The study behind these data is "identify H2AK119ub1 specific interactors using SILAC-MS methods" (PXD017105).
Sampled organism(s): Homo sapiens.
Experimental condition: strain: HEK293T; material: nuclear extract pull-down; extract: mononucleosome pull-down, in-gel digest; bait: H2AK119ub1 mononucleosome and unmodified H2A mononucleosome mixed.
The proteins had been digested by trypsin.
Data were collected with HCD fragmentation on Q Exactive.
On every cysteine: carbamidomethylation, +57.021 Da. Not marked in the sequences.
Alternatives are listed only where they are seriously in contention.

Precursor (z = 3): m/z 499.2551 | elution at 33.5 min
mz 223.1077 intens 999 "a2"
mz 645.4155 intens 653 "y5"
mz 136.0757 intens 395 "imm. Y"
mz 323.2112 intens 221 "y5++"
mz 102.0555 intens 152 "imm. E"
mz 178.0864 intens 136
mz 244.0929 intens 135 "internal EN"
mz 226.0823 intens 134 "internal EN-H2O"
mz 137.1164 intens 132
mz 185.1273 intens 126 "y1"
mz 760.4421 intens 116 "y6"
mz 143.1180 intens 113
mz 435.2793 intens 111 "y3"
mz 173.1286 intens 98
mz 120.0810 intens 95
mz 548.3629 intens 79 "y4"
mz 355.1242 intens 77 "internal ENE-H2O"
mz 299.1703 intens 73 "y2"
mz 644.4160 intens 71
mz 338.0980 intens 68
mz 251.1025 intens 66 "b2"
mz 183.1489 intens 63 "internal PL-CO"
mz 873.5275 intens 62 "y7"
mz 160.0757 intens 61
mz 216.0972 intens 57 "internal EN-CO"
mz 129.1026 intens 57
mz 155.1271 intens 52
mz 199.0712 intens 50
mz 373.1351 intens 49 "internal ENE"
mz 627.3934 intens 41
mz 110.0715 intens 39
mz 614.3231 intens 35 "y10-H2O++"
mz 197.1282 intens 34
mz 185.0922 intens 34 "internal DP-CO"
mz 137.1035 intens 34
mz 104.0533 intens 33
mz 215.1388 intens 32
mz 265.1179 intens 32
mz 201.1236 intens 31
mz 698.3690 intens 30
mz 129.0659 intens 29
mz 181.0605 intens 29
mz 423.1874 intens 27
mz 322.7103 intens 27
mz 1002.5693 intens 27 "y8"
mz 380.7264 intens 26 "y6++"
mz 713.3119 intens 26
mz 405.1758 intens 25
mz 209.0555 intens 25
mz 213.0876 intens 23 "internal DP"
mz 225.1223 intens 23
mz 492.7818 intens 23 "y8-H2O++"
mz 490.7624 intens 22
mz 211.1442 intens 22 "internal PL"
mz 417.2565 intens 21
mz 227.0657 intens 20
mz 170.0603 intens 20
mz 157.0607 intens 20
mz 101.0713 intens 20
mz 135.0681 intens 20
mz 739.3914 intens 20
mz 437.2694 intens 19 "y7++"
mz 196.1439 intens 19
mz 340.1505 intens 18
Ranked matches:
- SYENELDPLK(+8.01)NR(+10.01) - 0.99
Mass error: +0.1 ppm
Backbone bonds with an ion: 9 of 11
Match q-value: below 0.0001
Protein: DNA repair protein RAD50 (RAD50, Q92878)
Protein positions: 243-254
Residues whose order the peaks leave open: S1-Y2, E3-N4